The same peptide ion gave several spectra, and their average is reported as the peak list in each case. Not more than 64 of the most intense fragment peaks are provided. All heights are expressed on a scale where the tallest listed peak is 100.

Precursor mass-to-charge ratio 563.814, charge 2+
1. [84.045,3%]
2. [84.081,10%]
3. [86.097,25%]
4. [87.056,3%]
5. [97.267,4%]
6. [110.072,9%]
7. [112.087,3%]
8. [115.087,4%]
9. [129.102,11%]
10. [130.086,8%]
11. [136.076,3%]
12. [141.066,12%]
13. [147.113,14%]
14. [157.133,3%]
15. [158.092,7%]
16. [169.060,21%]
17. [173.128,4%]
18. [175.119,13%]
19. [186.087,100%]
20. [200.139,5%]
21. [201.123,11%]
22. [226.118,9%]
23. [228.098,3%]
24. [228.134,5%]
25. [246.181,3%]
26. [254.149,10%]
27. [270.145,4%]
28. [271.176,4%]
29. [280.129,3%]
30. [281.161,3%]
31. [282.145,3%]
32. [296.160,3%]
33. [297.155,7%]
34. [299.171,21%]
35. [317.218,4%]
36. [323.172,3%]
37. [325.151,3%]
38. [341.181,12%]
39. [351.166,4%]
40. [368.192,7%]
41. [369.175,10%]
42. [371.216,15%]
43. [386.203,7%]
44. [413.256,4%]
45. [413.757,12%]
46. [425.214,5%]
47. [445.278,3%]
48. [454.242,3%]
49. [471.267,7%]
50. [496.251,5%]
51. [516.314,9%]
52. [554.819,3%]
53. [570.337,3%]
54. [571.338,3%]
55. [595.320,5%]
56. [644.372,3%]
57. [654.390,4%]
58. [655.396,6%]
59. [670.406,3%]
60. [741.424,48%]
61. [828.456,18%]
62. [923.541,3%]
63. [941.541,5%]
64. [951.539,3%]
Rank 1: ANLSPQAQAVK (secure, 99%)
Modified residues: none; Matched intensity: 74%; Bonds covered: 9 of 10; Protein: Nitrogen assimilation regulatory protein nac (nac, Q47005); Organism: Escherichia coli; Residues whose order the peaks leave open: A1-N2
Peak labels: b2 186.087; y7 741.424; imm(L/I) 86.097; b2-NH3 169.060; b3 299.171; y8 828.456; y7++ 371.216; y1 147.113; internal LS 201.123; y1-H2O 129.102; b4-NH3 369.175; imm(K-NH3) 84.081; y5 516.314; internal PQ 226.118; y1-NH3 130.086; b4 386.203; internal PQA 297.155; a2 158.092; b4-H2O 368.192; internal PQAQ 425.214; internal PQAQAV 595.320; internal PQAQA 496.251; internal NL 228.134; y9 941.541; internal NL-CO 200.139; a3 271.176; internal LS-CO 173.128; y3 317.218; y6 644.372; b3-H2O 281.161; y2 246.181; b3-NH3 282.145; imm(Q-NH3) 84.045; y4 445.278; imm(N) 87.056

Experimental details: Sample: Escherichia coli. Fragmentation method: HCD.